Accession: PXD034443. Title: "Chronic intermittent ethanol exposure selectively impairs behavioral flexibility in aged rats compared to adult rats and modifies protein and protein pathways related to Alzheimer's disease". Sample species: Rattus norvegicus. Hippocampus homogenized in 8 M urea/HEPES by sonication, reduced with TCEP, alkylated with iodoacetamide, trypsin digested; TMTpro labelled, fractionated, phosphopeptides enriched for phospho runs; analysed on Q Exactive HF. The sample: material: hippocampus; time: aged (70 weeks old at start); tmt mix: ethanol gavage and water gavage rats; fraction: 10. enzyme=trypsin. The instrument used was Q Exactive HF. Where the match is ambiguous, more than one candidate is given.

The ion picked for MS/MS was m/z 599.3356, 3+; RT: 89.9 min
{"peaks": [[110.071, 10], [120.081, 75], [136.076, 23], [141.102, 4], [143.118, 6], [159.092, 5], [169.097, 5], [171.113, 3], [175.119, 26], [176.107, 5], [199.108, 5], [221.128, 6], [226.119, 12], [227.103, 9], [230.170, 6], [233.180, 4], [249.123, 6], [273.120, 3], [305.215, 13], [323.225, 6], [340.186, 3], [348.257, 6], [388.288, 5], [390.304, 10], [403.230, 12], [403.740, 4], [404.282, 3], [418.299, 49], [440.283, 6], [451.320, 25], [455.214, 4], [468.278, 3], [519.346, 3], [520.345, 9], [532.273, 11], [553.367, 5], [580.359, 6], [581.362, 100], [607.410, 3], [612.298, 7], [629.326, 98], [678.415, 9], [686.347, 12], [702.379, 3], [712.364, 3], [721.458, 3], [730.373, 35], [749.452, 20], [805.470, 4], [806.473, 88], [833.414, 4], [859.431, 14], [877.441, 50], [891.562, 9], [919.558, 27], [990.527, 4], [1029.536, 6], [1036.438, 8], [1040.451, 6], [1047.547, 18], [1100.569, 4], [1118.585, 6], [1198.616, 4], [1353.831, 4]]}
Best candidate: (+304.21)-IYPAGLFTPELDR (confidence 0.99)
Calculated mass: 1794.9841 Da | Matched intensity: 84% | Bonds covered: 11 of 12 | Protein: Cytochrome b5 reductase 4 (Cyb5r4, Q68EJ0) | Protein positions: 353-365 | Taxon: Rattus norvegicus | Neutral mass: 1794.985 Da | Residues the ladder does not order: L11-D12
Explained peaks: F immonium = 120.081, Y immonium = 136.076, int PA-CO = 141.102, int GL-CO = 143.118, int PA = 169.097, int GL = 171.113, y1 = 175.119, int TP = 199.108, int FT-CO = 221.128, int PAG = 226.119, int PE = 227.103, int FT = 249.123, y2-NH3 = 273.120, tag ion = 305.215, int PEL = 340.186, a1 = 390.304, y3 = 403.230, b1 = 418.299, int PELD = 455.214, y4 = 532.273, a2 = 553.367, b2 = 581.362, y5-NH3 = 612.298, y5 = 629.326, b3 = 678.415, y6-H2O = 712.364, a4 = 721.458, y6 = 730.373, b4 = 749.452, b5 = 806.473, y7-H2O = 859.431, y7 = 877.441, a6 = 891.562, b6 = 919.558, y8 = 990.527, y9-H2O = 1029.536, y9 = 1047.547, y10-H2O = 1100.569, y10 = 1118.585, y11-NH3 = 1198.616